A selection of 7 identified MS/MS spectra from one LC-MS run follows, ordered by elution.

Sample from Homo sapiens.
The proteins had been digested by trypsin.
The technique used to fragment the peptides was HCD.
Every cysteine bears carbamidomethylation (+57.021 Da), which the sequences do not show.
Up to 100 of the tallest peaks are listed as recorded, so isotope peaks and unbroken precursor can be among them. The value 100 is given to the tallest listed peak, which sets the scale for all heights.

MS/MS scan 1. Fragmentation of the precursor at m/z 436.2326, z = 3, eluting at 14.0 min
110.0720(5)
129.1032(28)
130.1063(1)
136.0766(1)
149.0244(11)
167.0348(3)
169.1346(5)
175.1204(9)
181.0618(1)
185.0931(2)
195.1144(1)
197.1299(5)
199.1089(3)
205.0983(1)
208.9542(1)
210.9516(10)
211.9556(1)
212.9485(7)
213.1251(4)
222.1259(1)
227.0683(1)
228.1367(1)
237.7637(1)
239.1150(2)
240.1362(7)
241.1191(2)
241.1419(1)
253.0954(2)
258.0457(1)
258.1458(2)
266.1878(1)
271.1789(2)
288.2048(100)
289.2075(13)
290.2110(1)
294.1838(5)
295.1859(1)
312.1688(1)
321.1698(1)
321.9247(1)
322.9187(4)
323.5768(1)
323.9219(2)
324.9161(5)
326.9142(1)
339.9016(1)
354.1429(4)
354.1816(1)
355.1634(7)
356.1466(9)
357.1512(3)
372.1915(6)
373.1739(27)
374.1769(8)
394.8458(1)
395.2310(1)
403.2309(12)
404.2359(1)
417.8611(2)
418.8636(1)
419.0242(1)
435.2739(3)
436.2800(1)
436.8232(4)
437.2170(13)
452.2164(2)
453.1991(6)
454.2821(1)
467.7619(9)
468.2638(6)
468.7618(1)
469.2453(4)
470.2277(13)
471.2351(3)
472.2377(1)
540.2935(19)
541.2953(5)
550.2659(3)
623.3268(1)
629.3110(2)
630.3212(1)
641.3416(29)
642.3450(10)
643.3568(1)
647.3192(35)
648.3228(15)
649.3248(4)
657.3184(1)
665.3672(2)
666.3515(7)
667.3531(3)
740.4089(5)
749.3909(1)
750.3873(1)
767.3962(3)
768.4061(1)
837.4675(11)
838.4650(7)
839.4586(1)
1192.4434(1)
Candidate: KQ(+0.98)DPPVTHDLR
Certainty: high, 99%
Close rivals: -
Precursor error: +6.3 ppm
Bond coverage: 9 of 10
Taxon: Homo sapiens
Neutral mass: 1305.676 Da
Assigned peaks:
  110.0720 imm. H
  169.1346 int PV-CO
  175.1204 y1
  195.1144 int PP
  197.1299 int PV
  239.1150 int TH
  240.1362 b2-H2O
  241.1191 b2-NH3
  241.1419 b2-H2O iso1
  253.0954 int HD
  258.1458 b2
  271.1789 y2-NH3
  288.2048 y2
  289.2075 y2 iso1
  290.2110 y2 iso2
  294.1838 int PPV
  295.1859 int PPV iso1
  312.1688 y5-H2O++
  321.1698 y5++
  354.1429 int THD
  355.1634 b3-H2O
  356.1466 b3-NH3
  357.1512 b3-NH3 iso1
  373.1739 b3
  374.1769 b3 iso1
  395.2310 int PPVT
  403.2309 y3
  404.2359 y3 iso1
  452.2164 b4-H2O
  453.1991 b4-NH3
  467.7619 y8++
  468.2638 y8++ iso1
  468.7618 y8++ iso2
  470.2277 b4
  471.2351 b4 iso1
  472.2377 b4 iso2
  540.2935 y4
  541.2953 y4 iso1
  550.2659 int PVTHD
  623.3268 y5-H2O
  641.3416 y5
  642.3450 y5 iso1
  647.3192 int PPVTHD
  648.3228 int PPVTHD iso1
  649.3248 int PPVTHD iso2
  666.3515 b6
  667.3531 b6 iso1
  740.4089 y6
  749.3909 b7-H2O
  767.3962 b7
  768.4061 b7 iso1
  837.4675 y7
  838.4650 y7 iso1

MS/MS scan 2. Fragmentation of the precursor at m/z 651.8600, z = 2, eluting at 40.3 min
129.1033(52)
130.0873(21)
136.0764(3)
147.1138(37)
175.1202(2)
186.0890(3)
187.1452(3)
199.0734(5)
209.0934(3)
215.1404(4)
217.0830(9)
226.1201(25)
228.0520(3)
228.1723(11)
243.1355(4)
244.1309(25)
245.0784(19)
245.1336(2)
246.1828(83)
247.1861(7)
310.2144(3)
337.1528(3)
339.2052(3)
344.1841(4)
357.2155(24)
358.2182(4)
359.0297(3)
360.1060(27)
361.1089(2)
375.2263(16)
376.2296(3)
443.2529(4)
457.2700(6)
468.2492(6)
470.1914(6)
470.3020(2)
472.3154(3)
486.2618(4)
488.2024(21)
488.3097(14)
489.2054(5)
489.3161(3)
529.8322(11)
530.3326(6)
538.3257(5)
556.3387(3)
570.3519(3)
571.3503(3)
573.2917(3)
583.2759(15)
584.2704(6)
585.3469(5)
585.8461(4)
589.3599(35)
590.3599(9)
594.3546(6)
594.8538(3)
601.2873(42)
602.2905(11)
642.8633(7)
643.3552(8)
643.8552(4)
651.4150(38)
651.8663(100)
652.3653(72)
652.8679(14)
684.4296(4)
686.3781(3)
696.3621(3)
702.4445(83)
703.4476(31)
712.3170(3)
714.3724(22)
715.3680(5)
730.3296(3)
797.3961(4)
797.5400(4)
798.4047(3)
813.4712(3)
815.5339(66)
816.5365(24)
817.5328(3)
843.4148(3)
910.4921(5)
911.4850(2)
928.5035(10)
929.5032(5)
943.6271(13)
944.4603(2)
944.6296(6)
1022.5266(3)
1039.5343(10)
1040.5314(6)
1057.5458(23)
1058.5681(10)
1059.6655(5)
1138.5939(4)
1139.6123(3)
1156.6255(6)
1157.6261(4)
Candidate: N(+0.98)EDKILTIEVK
Certainty: fairly high, 90%
Close rivals: -
Precursor error: -1.8 ppm
Bond coverage: 10 of 10
Taxon: Homo sapiens
Neutral mass: 1301.705 Da
Assigned peaks:
  129.1033 y1-H2O
  130.0873 y1-NH3
  147.1138 y1
  187.1452 int LT-CO
  215.1404 int LT
  217.0830 a2
  228.0520 b2-NH3
  228.1723 y2-H2O
  243.1355 int IE
  244.1309 int DK
  245.0784 b2
  245.1336 int DK iso1
  246.1828 y2
  247.1861 y2 iso1
  344.1841 int TIE
  357.2155 y3-H2O
  358.2182 y3-H2O iso1
  360.1060 b3
  361.1089 b3 iso1
  375.2263 y3
  376.2296 y3 iso1
  443.2529 int TIEV
  457.2700 int LTIE
  470.1914 b4-H2O
  470.3020 y4-H2O
  472.3154 y8++
  486.2618 int EDKI
  488.2024 b4
  488.3097 y4
  489.2054 b4 iso1
  489.3161 y4 iso1
  529.8322 y9++
  530.3326 y9++ iso1
  571.3503 y5-H2O
  573.2917 a5
  583.2759 b5-H2O
  585.3469 y10-H2O++
  585.8461 y10-H2O++ iso1
  589.3599 y5
  590.3599 y5 iso1
  594.3546 y10++
  594.8538 y10++ iso1
  601.2873 b5
  602.2905 b5 iso1
  642.8633 precursor-H2O++
  643.3552 precursor-NH3++
  643.8552 precursor-NH3++ iso1
  651.8663 precursor++
  652.3653 precursor++ iso1
  652.8679 precursor++ iso2
  684.4296 y6-H2O
  686.3781 a6
  696.3621 b6-H2O
  702.4445 y6
  703.4476 y6 iso1
  714.3724 b6
  815.5339 y7
  816.5365 y7 iso1
  817.5328 y7 iso2
  910.4921 b8-H2O
  928.5035 b8
  929.5032 b8 iso1
  943.6271 y8
  944.6296 y8 iso1
  1039.5343 b9-H2O
  1040.5314 b9-H2O iso1
  1057.5458 b9
  1156.6255 b10
  1157.6261 b10 iso1

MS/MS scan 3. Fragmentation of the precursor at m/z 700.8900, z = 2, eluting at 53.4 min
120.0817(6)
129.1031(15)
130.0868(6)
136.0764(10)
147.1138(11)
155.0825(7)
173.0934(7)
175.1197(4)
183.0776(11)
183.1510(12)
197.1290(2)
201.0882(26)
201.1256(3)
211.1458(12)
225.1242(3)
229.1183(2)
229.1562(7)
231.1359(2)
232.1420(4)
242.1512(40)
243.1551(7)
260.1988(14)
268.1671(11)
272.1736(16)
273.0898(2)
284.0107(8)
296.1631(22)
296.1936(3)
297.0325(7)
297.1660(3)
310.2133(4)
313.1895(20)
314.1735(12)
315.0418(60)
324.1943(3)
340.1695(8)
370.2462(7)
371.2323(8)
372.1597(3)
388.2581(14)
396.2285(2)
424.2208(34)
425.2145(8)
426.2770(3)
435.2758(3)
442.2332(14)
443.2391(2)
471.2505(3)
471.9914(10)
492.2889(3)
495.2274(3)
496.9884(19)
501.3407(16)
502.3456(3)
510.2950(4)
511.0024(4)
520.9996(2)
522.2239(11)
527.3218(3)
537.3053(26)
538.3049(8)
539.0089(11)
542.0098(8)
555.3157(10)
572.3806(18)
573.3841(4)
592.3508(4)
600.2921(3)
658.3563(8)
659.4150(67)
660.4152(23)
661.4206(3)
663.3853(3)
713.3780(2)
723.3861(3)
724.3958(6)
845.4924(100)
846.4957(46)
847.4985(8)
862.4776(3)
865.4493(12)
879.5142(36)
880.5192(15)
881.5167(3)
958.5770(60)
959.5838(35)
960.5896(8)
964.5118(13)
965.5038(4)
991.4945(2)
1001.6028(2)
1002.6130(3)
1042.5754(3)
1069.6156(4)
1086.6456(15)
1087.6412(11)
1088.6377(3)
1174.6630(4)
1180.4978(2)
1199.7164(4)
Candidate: EALQLWSALQLK selected as M+1
Certainty: fairly high, 90%
Close rivals: -
Bond coverage: 10 of 11
Taxon: Homo sapiens
Neutral mass: 1399.765 Da (M+1 peak)
Assigned peaks:
  129.1031 y1-H2O
  130.0868 y1-NH3
  147.1138 y1
  173.0934 a2
  183.0776 b2-H2O
  201.0882 b2
  242.1512 int LQ
  243.1551 int LQ iso1
  260.1988 y2
  296.1631 b3-H2O
  297.1660 b3-H2O iso1
  313.1895 int ALQ
  314.1735 b3
  370.2462 y3-H2O
  371.2323 y3-NH3
  388.2581 y3
  424.2208 b4-H2O
  426.2770 int ALQL
  442.2332 b4
  443.2391 b4 iso1
  501.3407 y4
  502.3456 y4 iso1
  527.3218 a5
  537.3053 b5-H2O
  538.3049 b5-H2O iso1
  555.3157 b5
  572.3806 y5
  573.3841 y5 iso1
  659.4150 y6
  660.4152 y6 iso1
  661.4206 y6 iso2
  723.3861 b6-H2O
  724.3958 b6-H2O iso1
  845.4924 y7
  846.4957 y7 iso1
  847.4985 y7 iso2
  958.5770 y8
  959.5838 y8 iso1
  960.5896 y8 iso2
  1069.6156 y9-NH3
  1086.6456 y9
  1087.6412 y9 iso1
  1088.6377 y9 iso2
  1199.7164 y10

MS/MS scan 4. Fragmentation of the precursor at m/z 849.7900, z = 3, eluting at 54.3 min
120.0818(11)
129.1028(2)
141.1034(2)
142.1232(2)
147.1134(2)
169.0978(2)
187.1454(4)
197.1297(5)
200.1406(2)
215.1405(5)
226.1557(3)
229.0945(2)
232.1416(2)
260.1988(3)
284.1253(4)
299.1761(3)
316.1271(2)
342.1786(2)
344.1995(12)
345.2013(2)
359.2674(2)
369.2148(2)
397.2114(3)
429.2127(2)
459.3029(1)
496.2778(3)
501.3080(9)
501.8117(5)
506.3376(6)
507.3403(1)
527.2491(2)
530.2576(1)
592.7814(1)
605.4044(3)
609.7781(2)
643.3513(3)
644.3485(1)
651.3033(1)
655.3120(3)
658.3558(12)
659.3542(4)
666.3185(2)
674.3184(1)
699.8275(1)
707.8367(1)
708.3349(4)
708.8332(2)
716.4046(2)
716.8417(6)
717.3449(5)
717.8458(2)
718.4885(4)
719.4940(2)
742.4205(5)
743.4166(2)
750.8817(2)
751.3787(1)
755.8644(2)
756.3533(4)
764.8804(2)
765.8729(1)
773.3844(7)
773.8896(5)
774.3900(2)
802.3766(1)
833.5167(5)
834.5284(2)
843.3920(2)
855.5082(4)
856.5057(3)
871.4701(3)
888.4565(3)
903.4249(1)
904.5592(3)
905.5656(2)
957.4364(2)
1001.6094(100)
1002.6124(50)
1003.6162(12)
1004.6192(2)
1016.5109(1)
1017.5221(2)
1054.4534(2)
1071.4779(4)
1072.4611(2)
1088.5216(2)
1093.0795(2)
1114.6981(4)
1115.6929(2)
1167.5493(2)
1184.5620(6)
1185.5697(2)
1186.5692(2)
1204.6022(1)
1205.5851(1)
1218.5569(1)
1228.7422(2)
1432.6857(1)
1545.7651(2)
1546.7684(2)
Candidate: ITFPKEGDQTSNNIPADIVFVLK selected as M+1
Certainty: fairly high, 90%
Close rivals: -
Bond coverage: 17 of 22
Taxon: Homo sapiens
Neutral mass: 2546.348 Da (M+1 peak)
Assigned peaks:
  120.0818 imm. F
  129.1028 y1-H2O
  141.1034 int PA-CO
  147.1134 y1
  169.0978 int PA
  187.1454 a2
  197.1297 b2-H2O
  215.1405 b2
  226.1557 int PK
  229.0945 int NN
  260.1988 y2
  284.1253 int PAD
  316.1271 int SNN
  342.1786 int NNI
  344.1995 b3-H2O
  345.2013 b3-H2O iso1
  359.2674 y3
  397.2114 int IPAD
  429.2127 int SNNI
  459.3029 int IVFV
  496.2778 int PADIV
  501.3080 y9++
  501.8117 y9++ iso1
  506.3376 y4
  507.3403 y4 iso1
  527.2491 int PKEGD
  605.4044 y5
  643.3513 int PADIVF
  644.3485 int PADIVF iso1
  651.3033 b12-NH3++
  655.3120 int PKEGDQ
  707.8367 b13-H2O++
  708.3349 b13-NH3++
  708.8332 b13-NH3++ iso1
  716.4046 b6
  716.8417 b13++
  717.3449 b13++ iso1
  717.8458 b13++ iso2
  718.4885 y6
  719.4940 y6 iso1
  764.8804 b14-NH3++
  773.3844 b14++
  773.8896 b14++ iso1
  774.3900 b14++ iso2
  833.5167 y7
  888.4565 b8
  904.5592 y8
  905.5656 y8 iso1
  1001.6094 y9
  1002.6124 y9 iso1
  1003.6162 y9 iso2
  1004.6192 y9 iso3
  1016.5109 b9
  1017.5221 b9 iso1
  1093.0795 y20++
  1114.6981 y10
  1115.6929 y10 iso1
  1204.6022 b11
  1228.7422 y11
  1432.6857 b13
  1545.7651 b14
  1546.7684 b14 iso1

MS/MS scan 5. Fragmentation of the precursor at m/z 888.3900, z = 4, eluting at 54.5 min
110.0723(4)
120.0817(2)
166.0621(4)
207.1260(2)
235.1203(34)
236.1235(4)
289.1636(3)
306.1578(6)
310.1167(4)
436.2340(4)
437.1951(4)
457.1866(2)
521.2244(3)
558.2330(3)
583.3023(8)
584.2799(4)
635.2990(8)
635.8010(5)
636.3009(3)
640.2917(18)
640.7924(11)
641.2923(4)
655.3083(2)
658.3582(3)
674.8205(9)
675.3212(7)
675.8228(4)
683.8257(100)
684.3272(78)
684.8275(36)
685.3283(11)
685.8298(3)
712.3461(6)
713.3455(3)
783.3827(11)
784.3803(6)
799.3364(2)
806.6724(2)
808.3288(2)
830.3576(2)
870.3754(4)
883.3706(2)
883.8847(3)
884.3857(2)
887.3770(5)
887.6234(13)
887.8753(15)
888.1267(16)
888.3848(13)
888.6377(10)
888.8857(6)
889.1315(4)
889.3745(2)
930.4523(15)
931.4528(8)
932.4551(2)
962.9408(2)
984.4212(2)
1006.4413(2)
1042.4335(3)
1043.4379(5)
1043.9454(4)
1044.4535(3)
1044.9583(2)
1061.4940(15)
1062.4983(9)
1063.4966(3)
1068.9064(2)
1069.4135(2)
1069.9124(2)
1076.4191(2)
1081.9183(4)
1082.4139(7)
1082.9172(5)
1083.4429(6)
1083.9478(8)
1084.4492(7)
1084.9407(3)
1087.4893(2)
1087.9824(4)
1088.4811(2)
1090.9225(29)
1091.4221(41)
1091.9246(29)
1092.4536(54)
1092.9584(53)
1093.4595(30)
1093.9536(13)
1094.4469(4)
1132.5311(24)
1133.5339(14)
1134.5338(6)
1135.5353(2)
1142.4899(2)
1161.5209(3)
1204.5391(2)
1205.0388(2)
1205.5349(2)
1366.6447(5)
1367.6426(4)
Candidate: (+42.01)-GSGPSGGSGGGANGTSFSYTFHGDPHAMFAEFFGGR
Certainty: high, 99%
Close rivals: -
Precursor error: +6.8 ppm
Bond coverage: 13 of 35
Taxon: Homo sapiens
Neutral mass: 3549.531 Da
Assigned peaks:
  110.0723 imm. H
  120.0817 imm. F
  207.1260 int PH-CO
  235.1203 int PH
  236.1235 int PH iso1
  289.1636 y3
  306.1578 int PHA
  310.1167 int HGD
  436.2340 y4
  457.1866 int FHGD
  583.3023 y5
  635.2990 y11++
  635.8010 y11++ iso1
  636.3009 y11++ iso2
  655.3083 int PHAMFA
  674.8205 y12-H2O++
  675.3212 y12-H2O++ iso1
  675.8228 y12-H2O++ iso2
  683.8257 y12++
  684.3272 y12++ iso1
  684.8275 y12++ iso2
  685.3283 y12++ iso3
  712.3461 y6
  713.3455 y6 iso1
  783.3827 y7
  784.3803 y7 iso1
  883.8847 precursor-H2O++++
  888.3848 precursor++++
  888.6377 precursor++++ iso1
  888.8857 precursor++++ iso2
  889.1315 precursor++++ iso3
  930.4523 y8
  931.4528 y8 iso1
  932.4551 y8 iso2
  1042.4335 b14
  1061.4940 y9
  1062.4983 y9 iso1
  1063.4966 y9 iso2
  1087.4893 y19++
  1087.9824 y19++ iso1
  1088.4811 y19++ iso2
  1132.5311 y10
  1133.5339 y10 iso1
  1134.5338 y10 iso2
  1135.5353 y10 iso3
  1204.5391 y21++
  1205.0388 y21++ iso1
  1205.5349 y21++ iso2
  1366.6447 y12
  1367.6426 y12 iso1

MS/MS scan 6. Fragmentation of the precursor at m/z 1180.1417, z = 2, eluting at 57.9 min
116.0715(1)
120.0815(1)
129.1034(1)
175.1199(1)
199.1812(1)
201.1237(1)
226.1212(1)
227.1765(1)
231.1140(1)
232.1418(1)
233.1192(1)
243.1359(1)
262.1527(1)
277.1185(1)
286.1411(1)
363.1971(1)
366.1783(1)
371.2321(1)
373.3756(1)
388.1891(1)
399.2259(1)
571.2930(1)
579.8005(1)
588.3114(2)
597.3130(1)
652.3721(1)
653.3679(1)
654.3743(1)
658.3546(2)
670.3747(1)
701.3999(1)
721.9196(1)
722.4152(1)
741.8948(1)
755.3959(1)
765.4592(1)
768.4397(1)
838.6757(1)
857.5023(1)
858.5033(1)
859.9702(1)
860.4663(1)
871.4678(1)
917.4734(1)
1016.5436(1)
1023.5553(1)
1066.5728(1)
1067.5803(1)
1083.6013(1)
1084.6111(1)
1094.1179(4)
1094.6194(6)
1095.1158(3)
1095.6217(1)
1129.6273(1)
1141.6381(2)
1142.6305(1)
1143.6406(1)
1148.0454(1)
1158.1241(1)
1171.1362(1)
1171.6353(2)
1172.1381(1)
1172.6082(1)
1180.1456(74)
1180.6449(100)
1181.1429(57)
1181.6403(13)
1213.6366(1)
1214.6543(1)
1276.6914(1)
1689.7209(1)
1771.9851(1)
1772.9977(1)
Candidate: GDLIIEFEVIFPERIPQTSR
Certainty: high, 99%
Close rivals: -
Precursor error: +4.4 ppm
Bond coverage: 14 of 19
Taxon: Homo sapiens
Neutral mass: 2358.269 Da
Assigned peaks:
  120.0815 imm. F
  175.1199 y1
  199.1812 int LI-CO
  226.1212 int PQ
  227.1765 int LI
  243.1359 int IE
  262.1527 y2
  277.1185 int EF
  286.1411 b3
  363.1971 y3
  371.2321 a4
  399.2259 b4
  571.2930 y5-NH3
  588.3114 y5
  701.3999 y6
  721.9196 y12++
  722.4152 y12++ iso1
  857.5023 y7
  858.5033 y7 iso1
  859.9702 y14++
  860.4663 y14++ iso1
  917.4734 b8
  1016.5436 b9
  1066.5728 y9-NH3
  1067.5803 y9-NH3 iso1
  1083.6013 y9
  1084.6111 y9 iso1
  1094.1179 y18++
  1094.6194 y18++ iso1
  1095.1158 y18++ iso2
  1095.6217 y18++ iso3
  1129.6273 b10
  1171.1362 precursor-H2O++
  1171.6353 precursor-NH3++
  1172.1381 precursor-NH3++ iso1
  1180.1456 precursor++
  1180.6449 precursor++ iso1
  1181.1429 precursor++ iso2
  1181.6403 precursor++ iso3
  1213.6366 y10-NH3
  1276.6914 b11
  1771.9851 b15
  1772.9977 b15 iso1

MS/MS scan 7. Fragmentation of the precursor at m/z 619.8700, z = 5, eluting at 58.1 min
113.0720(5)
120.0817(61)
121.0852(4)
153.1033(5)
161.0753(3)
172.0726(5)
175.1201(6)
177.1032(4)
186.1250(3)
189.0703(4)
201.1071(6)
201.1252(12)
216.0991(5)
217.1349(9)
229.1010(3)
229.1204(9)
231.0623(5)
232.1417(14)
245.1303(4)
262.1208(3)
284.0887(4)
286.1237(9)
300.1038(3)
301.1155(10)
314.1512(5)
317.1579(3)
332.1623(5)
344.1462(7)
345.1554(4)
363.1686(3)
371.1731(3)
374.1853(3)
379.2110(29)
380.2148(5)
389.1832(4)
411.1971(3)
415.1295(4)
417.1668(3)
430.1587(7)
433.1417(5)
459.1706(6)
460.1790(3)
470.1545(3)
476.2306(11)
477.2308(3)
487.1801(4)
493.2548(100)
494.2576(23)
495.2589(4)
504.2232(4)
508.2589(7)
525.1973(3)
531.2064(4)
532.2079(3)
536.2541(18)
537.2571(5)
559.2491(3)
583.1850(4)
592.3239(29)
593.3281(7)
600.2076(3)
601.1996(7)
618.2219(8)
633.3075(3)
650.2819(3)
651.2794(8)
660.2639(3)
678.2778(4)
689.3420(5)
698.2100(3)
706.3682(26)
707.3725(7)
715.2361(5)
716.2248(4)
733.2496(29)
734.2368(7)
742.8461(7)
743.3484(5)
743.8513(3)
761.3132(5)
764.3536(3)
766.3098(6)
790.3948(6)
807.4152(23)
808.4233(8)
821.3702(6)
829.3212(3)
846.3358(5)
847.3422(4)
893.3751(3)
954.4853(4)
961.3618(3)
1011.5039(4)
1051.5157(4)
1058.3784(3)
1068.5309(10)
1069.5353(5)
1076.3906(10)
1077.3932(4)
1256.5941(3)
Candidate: NGEEGMDIDDPFSGFPMGMGGFTNVNFGR
Certainty: high, 99%
Close rivals: -
Precursor error: +7.8 ppm
Bond coverage: 21 of 28
Taxon: Homo sapiens
Neutral mass: 3094.314 Da
Assigned peaks:
  120.0817 imm. F
  121.0852 imm. F iso1
  161.0753 int GM-CO
  172.0726 b2
  175.1201 y1
  189.0703 int GM
  201.1071 int PM-CO
  201.1252 int DI-CO
  216.0991 int TN
  217.1349 int PF-CO
  229.1010 int PM
  229.1204 int DI
  231.0623 int DD
  232.1417 y2
  245.1303 int PF
  262.1208 int NF
  284.0887 b3-NH3
  286.1237 int PMG
  301.1155 b3
  314.1512 int PFS-H2O
  332.1623 int PFS
  344.1462 int DID
  345.1554 int FTN-H2O
  363.1686 int FTN
  379.2110 y3
  380.2148 y3 iso1
  389.1832 int PFSG
  417.1668 int PMGM
  430.1587 b4
  433.1417 int EGMD
  470.1545 b5-NH3
  476.2306 y4-NH3
  477.2308 y4-NH3 iso1
  487.1801 b5
  493.2548 y4
  494.2576 y4 iso1
  495.2589 y4 iso2
  531.2064 int PMGMGG
  532.2079 int PMGMGG iso1
  536.2541 int PFSGF
  537.2571 int PFSGF iso1
  592.3239 y5
  593.3281 y5 iso1
  600.2076 b6-H2O
  601.1996 b6-NH3
  618.2219 b6
  633.3075 int PFSGFP
  689.3420 y6-NH3
  706.3682 y6
  707.3725 y6 iso1
  715.2361 b7-H2O
  716.2248 b7-NH3
  733.2496 b7
  742.8461 y14++
  743.3484 y14++ iso1
  743.8513 y14++ iso2
  790.3948 y7-NH3
  807.4152 y7
  808.4233 y7 iso1
  846.3358 b8
  847.3422 b8 iso1
  954.4853 y8
  961.3618 b9
  1011.5039 y9
  1058.3784 b10-H2O
  1068.5309 y10
  1069.5353 y10 iso1
  1076.3906 b10
  1077.3932 b10 iso1
  1256.5941 y12